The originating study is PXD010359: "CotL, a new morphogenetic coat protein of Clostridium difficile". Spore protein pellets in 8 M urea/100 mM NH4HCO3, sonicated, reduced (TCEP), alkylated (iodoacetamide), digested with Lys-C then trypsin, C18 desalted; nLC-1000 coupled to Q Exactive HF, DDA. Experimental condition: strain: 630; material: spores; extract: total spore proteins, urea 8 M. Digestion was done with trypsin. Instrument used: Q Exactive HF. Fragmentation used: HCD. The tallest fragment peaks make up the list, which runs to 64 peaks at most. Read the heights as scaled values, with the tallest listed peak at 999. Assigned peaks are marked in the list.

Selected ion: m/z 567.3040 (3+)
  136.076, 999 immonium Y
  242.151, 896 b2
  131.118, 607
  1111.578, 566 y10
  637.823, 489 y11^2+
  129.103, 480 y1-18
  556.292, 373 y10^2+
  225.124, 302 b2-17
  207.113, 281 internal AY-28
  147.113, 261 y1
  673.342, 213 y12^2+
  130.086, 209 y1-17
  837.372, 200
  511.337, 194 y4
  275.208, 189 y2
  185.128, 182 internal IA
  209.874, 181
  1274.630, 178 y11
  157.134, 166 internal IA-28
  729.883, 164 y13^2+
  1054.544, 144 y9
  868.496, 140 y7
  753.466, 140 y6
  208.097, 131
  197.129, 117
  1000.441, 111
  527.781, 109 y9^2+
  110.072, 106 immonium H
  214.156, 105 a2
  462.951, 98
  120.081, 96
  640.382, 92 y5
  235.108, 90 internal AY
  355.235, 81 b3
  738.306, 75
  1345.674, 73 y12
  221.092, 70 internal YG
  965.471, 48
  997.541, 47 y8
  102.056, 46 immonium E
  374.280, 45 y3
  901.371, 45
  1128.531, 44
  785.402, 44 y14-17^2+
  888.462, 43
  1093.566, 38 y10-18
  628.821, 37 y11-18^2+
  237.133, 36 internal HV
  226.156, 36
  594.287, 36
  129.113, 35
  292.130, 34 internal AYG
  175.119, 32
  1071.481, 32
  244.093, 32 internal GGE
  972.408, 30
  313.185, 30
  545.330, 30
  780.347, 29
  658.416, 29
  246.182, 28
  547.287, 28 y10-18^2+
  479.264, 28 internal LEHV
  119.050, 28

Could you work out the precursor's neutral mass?
Taking the proton mass 1.00728 off the m/z and then multiplying by 3 gives 1698.890 Da.

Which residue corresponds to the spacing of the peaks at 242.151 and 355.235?
The observed gap, 113.084, agrees with the residue mass of leucine or isoleucine (L/I), 113.084.

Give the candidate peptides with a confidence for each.
1) LQIAYGGEDLEHVKK | very high, 99%

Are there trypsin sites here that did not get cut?
Cleavage was missed after K14, for a total of 1.